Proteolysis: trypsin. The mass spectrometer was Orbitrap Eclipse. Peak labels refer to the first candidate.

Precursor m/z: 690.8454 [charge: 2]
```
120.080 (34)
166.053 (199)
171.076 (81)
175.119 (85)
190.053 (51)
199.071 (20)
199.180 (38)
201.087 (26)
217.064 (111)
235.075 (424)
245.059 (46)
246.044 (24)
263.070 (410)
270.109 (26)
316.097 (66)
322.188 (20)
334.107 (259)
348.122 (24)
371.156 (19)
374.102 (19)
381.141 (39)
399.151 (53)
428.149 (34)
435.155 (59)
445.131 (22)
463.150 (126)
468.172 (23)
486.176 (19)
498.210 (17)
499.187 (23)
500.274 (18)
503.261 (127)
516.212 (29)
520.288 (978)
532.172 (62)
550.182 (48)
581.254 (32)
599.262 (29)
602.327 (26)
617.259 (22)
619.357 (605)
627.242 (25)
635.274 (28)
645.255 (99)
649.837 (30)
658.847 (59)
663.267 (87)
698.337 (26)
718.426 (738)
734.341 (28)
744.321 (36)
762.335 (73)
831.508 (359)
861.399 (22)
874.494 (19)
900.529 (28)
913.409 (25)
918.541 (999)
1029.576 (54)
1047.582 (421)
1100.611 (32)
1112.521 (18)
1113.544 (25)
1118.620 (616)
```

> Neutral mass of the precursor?
The expression (m/z − 1.00728) × 2 evaluates to 1379.676 Da.

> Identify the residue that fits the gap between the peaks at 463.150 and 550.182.
Between the peaks lies a gap of 87.032, matching serine (S), for which the residue mass is 87.032.

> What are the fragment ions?
175.119 (y1 +R), 322.188 (y2 +F), 520.288 (y4 +PT), 619.357 (y5 +V), 718.426 (y6 +V), 831.508 (y7 +L), 918.541 (y8 +S), 1047.582 (y9 +E), 1118.620 (y10 +A), 263.070 (b2 +N[Deamidated]M[Oxidation]), 334.107 (b3 +A), 463.150 (b4 +E), 550.182 (b5 +S), 663.267 (b6 +L), 762.335 (b7 +V), 861.399 (b8 +V), 503.261 (y4-NH3), 602.327 (y5-NH3), 900.529 (y8-H2O), 1029.576 (y9-H2O), 1100.611 (y10-H2O), 199.071 (b2-CH4SO), 245.059 (b2-H2O), 246.044 (b2-NH3), 270.109 (b3-CH4SO), 316.097 (b3-H2O), 399.151 (b4-CH4SO), 532.172 (b5-H2O), 645.255 (b6-H2O), 698.337 (b7-CH4SO), 744.321 (b7-H2O), 235.075 (a2), 435.155 (a4), 635.274 (a6), 734.341 (a7), 658.847 (precursor-CH4SO 2+), 201.087 (int. AE), 348.122 (int. M[Oxidation]AE), 120.080 (F immonium)

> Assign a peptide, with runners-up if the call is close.
N[Deamidated]M[Oxidation]AESLVVPTFR (very strong)

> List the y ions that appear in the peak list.
y1, y2, y4, y5, y6, y7, y8, y9 and y10.